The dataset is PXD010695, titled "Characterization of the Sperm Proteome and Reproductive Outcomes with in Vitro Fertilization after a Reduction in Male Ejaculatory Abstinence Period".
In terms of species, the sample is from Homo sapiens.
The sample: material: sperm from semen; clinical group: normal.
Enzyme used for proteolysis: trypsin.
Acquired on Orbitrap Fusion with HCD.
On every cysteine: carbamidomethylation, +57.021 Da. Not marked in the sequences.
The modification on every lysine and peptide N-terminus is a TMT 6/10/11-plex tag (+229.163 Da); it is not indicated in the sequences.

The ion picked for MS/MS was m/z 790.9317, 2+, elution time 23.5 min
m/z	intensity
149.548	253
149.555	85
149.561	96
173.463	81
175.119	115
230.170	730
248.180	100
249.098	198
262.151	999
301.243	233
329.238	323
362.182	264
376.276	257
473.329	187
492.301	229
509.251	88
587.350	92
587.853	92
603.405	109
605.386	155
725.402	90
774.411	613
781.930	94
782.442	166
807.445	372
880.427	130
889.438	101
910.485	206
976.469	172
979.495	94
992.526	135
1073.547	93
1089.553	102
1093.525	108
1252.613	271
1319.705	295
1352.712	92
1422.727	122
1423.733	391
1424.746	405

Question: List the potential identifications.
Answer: VYISN(deam)GQVLDSR
Conf.: 99%

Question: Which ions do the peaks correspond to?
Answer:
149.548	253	?
149.555	85	?
149.561	96	?
173.463	81	?
175.119	115	y1
230.170	730	whole tag
248.180	100	?
249.098	198	?
262.151	999	y2
301.243	233	a1
329.238	323	b1
362.182	264	?
376.276	257	?
473.329	187	?
492.301	229	b2
509.251	88	?
587.350	92	?
587.853	92	?
603.405	109	?
605.386	155	b3
725.402	90	?
774.411	613	y7
781.930	94	p-18^2
782.442	166	?
807.445	372	b5
880.427	130	?
889.438	101	y8
910.485	206	?
976.469	172	y9
979.495	94	?
992.526	135	b7
1073.547	93	?
1089.553	102	y10
1093.525	108	?
1252.613	271	y11
1319.705	295	b10
1352.712	92	?
1422.727	122	?
1423.733	391	?
1424.746	405	?

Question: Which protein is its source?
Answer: Selenoprotein K (SELENOK, Q9Y6D0), residues 2 to 13.